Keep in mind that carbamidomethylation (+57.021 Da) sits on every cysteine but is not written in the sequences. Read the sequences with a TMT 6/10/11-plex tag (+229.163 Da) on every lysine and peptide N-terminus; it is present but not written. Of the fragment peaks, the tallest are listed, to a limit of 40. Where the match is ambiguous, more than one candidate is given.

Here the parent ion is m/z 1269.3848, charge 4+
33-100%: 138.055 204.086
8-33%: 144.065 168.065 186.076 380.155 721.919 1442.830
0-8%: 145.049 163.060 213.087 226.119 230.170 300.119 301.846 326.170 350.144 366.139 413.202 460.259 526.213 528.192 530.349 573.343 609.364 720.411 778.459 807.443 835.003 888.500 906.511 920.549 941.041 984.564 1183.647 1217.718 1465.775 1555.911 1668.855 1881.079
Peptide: no confident match
Neutral mass: 5073.510 Da

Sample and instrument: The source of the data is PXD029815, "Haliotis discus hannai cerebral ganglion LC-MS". Species of origin: Haliotis discus hannai. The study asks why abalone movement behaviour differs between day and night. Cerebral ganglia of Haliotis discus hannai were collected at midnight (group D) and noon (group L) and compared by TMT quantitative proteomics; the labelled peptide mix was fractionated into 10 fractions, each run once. Recorded for this sample: run type: fraction series; material: cerebral ganglion; time of day: 00:00 (group D) and 12:00 (group L) mixed in TMT set. Protein cleavage by trypsin. Spectra were recorded on LTQ FT using HCD fragmentation.